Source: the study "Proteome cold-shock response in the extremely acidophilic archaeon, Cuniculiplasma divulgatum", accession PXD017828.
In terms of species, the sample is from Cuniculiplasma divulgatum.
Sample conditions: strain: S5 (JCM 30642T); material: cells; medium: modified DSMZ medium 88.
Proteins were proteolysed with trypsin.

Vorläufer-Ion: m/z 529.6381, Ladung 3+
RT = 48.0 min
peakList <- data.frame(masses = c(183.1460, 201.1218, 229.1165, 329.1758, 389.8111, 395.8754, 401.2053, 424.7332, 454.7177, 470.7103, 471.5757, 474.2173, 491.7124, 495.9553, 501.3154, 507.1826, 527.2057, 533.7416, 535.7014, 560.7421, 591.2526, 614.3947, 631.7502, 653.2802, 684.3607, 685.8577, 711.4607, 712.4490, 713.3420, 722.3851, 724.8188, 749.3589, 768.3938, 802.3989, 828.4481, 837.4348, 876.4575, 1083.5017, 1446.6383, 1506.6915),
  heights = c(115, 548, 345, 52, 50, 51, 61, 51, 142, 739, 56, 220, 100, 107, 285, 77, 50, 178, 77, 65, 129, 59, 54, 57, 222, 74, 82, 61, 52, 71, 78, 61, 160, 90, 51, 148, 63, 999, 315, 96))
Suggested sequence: TGVDIHGPVPLPTKR (60%) / something else (40%)
Ions assigned: y4 at 501.3154, y5 +L at 614.3947, y6 +P at 711.4607, y14^3 at 495.9553, b9 at 876.4575